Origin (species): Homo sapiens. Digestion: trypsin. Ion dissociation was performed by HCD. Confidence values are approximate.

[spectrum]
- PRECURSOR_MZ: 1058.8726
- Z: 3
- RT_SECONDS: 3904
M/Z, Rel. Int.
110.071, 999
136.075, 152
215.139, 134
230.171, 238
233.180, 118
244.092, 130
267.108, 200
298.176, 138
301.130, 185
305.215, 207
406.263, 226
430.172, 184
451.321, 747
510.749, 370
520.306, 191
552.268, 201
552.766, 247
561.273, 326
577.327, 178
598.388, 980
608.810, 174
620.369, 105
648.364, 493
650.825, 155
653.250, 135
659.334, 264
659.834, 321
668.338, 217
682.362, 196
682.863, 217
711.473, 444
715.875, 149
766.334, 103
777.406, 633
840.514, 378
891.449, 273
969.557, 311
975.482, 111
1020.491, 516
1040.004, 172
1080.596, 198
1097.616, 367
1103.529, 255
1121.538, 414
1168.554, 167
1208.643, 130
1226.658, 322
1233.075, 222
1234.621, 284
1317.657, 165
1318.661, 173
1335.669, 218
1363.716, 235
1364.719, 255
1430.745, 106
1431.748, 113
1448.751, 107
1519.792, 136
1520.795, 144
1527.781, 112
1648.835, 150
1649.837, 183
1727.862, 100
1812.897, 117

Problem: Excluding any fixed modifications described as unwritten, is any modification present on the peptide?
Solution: Yes, it has a TMTpro tag on the N-terminus and a TMTpro tag on K22.

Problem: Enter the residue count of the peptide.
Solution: A total of 22 residues.

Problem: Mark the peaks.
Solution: 451.321 y1 +K[TMTpro], 598.388 y2 +F, 711.473 y3 +I, 840.514 y4 +E, 969.557 y5 +E, 1097.616 y6 +Q, 1226.658 y7 +E, 1363.716 y8 +H, 682.362 y8 2+, 406.263 b1 +[TMTpro]-T, 520.306 b2 +N, 577.327 b3 +G, 648.364 b4 +A, 777.406 b5 +E, 891.449 b6 +N, 1020.491 b7 +E, 1121.538 b8 +T, 1234.621 b9 +L, 1335.669 b10 +T, 1448.751 b11 +L, 1519.792 b12 +A, 1648.835 b13 +E, 1103.529 b17 2+, 1080.596 y6-NH3, 1208.643 y7-H2O, 1317.657 b10-H2O, 1430.745 b11-H2O, 620.369 a4, 215.139 int(TL), 244.092 int(EN), 267.108 int(HE), 301.130 int(YH), 430.172 int(EYH), 110.071 Imm-H, 136.075 Imm-Y, 305.215 cleaved tag, 682.863 y8 2+ isotope, 1318.661 b10-H2O isotope, 1364.719 y8 isotope, 1431.748 b11-H2O isotope, 1520.795 b12 isotope, 1649.837 b13 isotope

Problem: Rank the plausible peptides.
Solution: [TMTpro]-TNGAENETLTLAEYHEQEEIFK[TMTpro] (99%)

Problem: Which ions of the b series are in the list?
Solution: b1, b2, b3, b4, b5, b6, b7, b8, b9, b10, b11, b12, b13 and b17.

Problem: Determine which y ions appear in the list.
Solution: y1, y2, y3, y4, y5, y6, y7 and y8.

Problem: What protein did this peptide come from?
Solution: Isoform 2 of Serine/threonine-protein kinase tousled-like 2 (TLK2, Q86UE8-2), residues 367 to 388; the same sequence is also encoded elsewhere (other genes: 1).

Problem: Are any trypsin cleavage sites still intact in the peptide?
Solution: The peptide contains none.